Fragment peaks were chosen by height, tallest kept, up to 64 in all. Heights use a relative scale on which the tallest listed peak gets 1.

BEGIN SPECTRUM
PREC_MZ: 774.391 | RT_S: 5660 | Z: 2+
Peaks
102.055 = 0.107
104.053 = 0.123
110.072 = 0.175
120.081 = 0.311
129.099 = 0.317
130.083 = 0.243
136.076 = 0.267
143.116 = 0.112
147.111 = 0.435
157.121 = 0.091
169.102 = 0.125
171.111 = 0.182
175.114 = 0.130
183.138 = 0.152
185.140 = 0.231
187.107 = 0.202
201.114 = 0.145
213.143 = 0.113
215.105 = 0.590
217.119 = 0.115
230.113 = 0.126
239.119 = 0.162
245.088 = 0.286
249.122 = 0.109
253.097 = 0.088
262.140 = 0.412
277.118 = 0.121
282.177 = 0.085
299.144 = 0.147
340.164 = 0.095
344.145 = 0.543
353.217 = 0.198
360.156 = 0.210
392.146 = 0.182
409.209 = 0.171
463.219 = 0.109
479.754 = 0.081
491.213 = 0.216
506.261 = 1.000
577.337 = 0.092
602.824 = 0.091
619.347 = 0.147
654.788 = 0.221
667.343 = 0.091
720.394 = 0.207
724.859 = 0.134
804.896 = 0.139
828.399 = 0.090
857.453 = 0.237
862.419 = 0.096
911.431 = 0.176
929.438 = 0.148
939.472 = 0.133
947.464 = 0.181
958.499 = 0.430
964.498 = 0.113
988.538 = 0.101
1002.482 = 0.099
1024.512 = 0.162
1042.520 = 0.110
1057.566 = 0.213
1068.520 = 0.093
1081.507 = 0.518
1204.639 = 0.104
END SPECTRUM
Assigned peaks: y_1 +K 147.111, y_2 +D 262.140, y_3 +F 409.209, y_4 +P 506.261, y_5 +L 619.347, y_6 +T 720.394, y_7 +H 857.453, y_8 +T 958.499, y_8²⁺ 479.754, y_9 +V 1057.566, y_10 +F 1204.639, y_10²⁺ 602.824, y_11²⁺ +E 667.343, y_12²⁺ +D 724.859, b_2 +VD 215.105, b_3 +E 344.145, b_4 +F 491.213, b_7 +VTH 828.399, b_8 +T 929.438, b_9 +L 1042.520, b_8-H2O 911.431, b_9-H2O 1024.512, a_2 187.107, a_4 463.219, internal EF-CO 249.122, internal EF 277.118, internal THT 340.164, internal PFD 360.156, internal DEF 392.146, Imm-E 102.055, Imm-H 110.072, Imm-F 120.081
Matches:
* VDEFVTHTLPFDK (99%)
PTMs: none; Formula: C72H106N16O22; Theoretical neutral mass: 1546.7668 Da; From protein: S-(hydroxymethyl)glutathione dehydrogenase (RCJMB04_12i19, Q5ZK81); Order not shown by the fragments: none

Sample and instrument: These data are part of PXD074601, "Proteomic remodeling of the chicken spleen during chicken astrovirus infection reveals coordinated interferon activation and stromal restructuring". The specimen is from Gallus gallus. Spleen homogenized in SDS buffer, FASP digestion with trypsin/LysC after TCEP reduction and MMTS alkylation; nanoAcquity UPLC RP-18 160 min gradient, Q Exactive, data-dependent top-12 MS/MS, label-free quantification. Recorded for this sample: strain: specific-pathogen-free White Leghorn; material: spleen; time: 4 days post-infection. Digestion protease: trypsin. Instrument of acquisition: Q Exactive.